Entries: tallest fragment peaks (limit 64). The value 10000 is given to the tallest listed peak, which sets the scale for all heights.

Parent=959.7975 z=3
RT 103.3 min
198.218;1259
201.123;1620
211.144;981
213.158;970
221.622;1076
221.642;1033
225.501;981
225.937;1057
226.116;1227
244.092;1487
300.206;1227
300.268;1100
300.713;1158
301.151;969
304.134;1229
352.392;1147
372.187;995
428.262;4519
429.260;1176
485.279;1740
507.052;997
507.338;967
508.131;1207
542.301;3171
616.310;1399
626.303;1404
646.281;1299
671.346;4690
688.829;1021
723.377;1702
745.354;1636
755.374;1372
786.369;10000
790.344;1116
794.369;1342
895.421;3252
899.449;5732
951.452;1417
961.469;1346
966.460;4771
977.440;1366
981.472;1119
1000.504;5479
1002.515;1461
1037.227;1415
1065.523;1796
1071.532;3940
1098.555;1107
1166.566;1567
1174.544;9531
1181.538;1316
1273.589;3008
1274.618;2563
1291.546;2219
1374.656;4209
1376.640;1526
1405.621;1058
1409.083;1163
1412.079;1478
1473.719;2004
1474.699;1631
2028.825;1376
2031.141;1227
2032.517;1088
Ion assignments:
428.262: y4
542.301: y5 +N
671.346: y6 +E
786.369: y7 +D
899.449: y8 +L
1000.504: y9 +T
1071.532: y10 +A
1174.544: y11 +C
1374.656: y13 +TV
1473.719: y14 +V
301.151: b3 +GKD
372.187: b4 +A
485.279: b5 +I
616.310: b6 +M
745.354: b7 +E
977.440: b9 +TM
1291.546: b12 +ADQ
646.281: b12++
794.369: b15-NH3++
895.421: b17-NH3++
981.472: b19-NH3++
201.123: internal-VT
213.158: internal-IV
244.092: internal-DQ
304.134: internal-TMA
Ranked matches:
  GKDAIMETMADQIVTVCATLDENPGVR, probability 0.99
Mods: none | Formula: C119H201N33O43S3 | Monoisotopic mass: 2876.3718 Da | Precursor error: -0.4 ppm | Explained intensity: 58% | Cleavages seen: 17 of 26 | Taxon: Homo sapiens

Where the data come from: Organism: Homo sapiens. Experimental condition: strain: HEK293; material: cell lysate; extract: GFP-Trap affinity pull-down. For digestion, trypsin was used. Spectra were acquired by HCD fragmentation; the instrument was Q Exactive HF-X.